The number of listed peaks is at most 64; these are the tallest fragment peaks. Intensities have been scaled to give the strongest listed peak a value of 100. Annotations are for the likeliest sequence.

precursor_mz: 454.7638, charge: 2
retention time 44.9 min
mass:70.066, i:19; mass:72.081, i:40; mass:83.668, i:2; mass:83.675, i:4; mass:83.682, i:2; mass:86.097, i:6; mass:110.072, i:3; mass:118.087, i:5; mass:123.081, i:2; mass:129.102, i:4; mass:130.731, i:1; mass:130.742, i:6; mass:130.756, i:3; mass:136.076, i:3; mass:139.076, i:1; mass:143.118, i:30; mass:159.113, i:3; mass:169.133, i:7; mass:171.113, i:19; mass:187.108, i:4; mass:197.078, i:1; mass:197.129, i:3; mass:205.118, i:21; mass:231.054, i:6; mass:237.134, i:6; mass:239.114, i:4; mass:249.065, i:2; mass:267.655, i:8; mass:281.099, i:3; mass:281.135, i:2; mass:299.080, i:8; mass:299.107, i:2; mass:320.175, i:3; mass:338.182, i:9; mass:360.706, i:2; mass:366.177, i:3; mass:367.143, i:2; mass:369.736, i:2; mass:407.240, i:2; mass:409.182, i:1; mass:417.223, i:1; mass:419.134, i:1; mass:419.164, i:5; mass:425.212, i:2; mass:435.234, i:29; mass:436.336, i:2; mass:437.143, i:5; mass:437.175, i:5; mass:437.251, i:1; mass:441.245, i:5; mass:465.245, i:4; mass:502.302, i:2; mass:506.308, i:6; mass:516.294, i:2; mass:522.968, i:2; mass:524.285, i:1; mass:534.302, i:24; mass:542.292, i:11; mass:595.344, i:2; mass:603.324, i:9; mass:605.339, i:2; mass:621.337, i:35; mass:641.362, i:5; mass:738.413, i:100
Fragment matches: 118.087 (y_1), 205.118 (y_2), 441.245 (y_4), 542.292 (y_5), 641.362 (y_6), 738.413 (y_7), 171.113 (b_2), 605.339 (b_6), 187.108 (y_2-H2O), 524.285 (y_5-H2O), 360.706 (y_7-H2O(2+)), 143.118 (a_2), 169.133 (int(PV-CO)), 197.129 (int(PV)), 237.134 (int(HV)), 239.114 (int(TH)), 338.182 (int(VTH)), 425.212 (int(THVS)), 435.234 (int(PVTH)), 437.251 (int(VTHV)), 534.302 (int(PVTHV)), 621.337 (int(PVTHVS)), 70.066 (imm. P), 72.081 (imm. V), 110.072 (imm. H)
Ranking:
1. VAPVTHVSV, almost certain
Modified residues: none
Molecular formula: C41H69N11O12
Explained intensity: 75%
Bonds covered: 7 of 8
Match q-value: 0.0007
Neutral mass: 907.513 Da
Order taken from the database: V1-A2

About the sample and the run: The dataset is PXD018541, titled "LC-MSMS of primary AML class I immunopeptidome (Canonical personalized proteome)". Sample from Homo sapiens. The peptides under study were measured in the absence of a protease digestion step. Recorded on Q Exactive HF.